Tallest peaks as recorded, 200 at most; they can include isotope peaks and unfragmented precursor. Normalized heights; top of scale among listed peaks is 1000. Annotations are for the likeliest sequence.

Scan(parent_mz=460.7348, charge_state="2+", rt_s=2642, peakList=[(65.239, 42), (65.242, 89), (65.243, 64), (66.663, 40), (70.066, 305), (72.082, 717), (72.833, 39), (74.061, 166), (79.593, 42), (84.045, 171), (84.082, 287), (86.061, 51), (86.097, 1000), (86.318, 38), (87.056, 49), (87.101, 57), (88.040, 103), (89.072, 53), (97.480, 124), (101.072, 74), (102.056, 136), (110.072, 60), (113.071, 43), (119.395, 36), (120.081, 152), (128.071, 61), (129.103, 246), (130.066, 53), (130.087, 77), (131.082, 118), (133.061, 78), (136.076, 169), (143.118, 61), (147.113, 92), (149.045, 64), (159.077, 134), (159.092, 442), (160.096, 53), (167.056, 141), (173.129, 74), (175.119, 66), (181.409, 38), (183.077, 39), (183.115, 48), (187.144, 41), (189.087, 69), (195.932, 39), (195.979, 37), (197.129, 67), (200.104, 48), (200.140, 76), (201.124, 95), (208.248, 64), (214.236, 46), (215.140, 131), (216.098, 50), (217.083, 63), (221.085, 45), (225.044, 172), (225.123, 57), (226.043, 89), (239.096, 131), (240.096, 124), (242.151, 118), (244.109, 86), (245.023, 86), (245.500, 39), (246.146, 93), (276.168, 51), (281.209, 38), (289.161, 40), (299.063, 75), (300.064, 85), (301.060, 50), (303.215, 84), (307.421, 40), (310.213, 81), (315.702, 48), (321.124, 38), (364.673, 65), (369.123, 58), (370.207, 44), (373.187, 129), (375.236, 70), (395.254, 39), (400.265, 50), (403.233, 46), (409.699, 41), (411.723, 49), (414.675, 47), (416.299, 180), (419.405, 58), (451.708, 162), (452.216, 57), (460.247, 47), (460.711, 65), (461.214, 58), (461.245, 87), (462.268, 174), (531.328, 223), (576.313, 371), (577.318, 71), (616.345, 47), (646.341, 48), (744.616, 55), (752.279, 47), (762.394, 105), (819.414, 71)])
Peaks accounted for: 175.119 = y_1+; 276.168 = y_2+; 375.236 = y_3+; 576.313 = y_5+; 762.394 = y_6+; 819.414 = y_7+; 159.077 = b_2+; 373.187 = y_6-NH3++; 74.061 = a_1+; 131.082 = a_2+; 72.082 = Imm-V; 87.056 = Imm-N; 159.092 = Imm-W; 160.096 = Imm-W iso1; 577.318 = y_5+ iso1
Match: TGWNSVTR (75%)
Measured neutral mass: 919.455 Da

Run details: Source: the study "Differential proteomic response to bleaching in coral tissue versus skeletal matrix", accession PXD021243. Enzymatic digestion was performed using trypsin. Which instrument and fragmentation? Q Exactive and HCD.